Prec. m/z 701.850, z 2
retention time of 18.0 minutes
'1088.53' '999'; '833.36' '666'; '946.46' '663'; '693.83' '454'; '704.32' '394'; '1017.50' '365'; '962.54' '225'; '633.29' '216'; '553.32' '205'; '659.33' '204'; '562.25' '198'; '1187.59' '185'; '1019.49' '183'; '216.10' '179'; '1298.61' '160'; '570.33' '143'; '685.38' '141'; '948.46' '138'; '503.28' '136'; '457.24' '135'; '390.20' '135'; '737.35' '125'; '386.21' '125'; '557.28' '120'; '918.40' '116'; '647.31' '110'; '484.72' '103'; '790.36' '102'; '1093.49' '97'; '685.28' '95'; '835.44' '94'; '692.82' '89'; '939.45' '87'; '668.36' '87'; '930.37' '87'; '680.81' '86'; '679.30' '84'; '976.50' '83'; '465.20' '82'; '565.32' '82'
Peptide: SQVAAIEAAEEER (99%)
Modifications: none
Matched intensity: 54%
Cleavages seen: 8 of 12
Order not fixed by the main ion series: S1-Q2, E10-R13
What each peak is:
y4: 562.25
y5: 633.29
y6: 704.32
y7: 833.36
y8: 946.46
y9: 1017.50
y10: 1088.53
y11: 1187.59
b2: 216.10
b5: 457.24
b6: 570.33
y12-NH3: 1298.61

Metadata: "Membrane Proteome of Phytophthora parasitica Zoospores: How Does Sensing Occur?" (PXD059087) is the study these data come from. Sampled organism(s): Phytophthora nicotianae. Protein digestion was performed with trypsin. Recorded on timsTOF Pro.